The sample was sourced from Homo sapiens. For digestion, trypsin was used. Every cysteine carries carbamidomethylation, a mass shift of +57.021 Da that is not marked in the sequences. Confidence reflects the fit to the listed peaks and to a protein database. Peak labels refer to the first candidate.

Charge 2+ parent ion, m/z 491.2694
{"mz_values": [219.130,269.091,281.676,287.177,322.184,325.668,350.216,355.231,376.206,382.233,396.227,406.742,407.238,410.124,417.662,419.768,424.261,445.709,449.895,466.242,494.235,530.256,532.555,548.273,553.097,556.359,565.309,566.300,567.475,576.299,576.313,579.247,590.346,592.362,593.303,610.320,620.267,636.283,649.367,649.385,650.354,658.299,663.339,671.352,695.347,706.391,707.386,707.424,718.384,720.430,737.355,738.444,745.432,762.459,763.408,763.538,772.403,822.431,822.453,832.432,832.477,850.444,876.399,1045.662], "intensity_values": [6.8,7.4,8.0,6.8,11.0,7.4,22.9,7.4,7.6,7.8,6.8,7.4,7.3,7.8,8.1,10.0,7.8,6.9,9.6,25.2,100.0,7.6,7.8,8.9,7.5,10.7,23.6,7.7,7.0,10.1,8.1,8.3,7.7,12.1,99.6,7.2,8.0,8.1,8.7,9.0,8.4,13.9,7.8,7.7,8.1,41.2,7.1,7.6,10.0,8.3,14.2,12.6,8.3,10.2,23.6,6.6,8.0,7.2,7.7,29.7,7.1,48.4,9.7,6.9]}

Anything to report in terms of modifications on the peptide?
None.

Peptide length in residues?
It contains 10 residues.

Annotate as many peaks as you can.
| m/z | ion |
|---|---|
| 219.130 | y2 |
| 738.444 | y7 |
| 494.235 | b5 |
| 593.303 | b6 |
| 706.391 | b7 |
| 763.408 | b8 |
| 850.444 | b9 |
| 720.430 | y7-H2O |
| 832.432 | b9-H2O |
| 466.242 | a5 |
| 565.309 | a6 |
| 350.216 | int(LHV) |
| 407.238 | int(HVIG) |

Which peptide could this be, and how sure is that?
DGALHVIGSL, 99%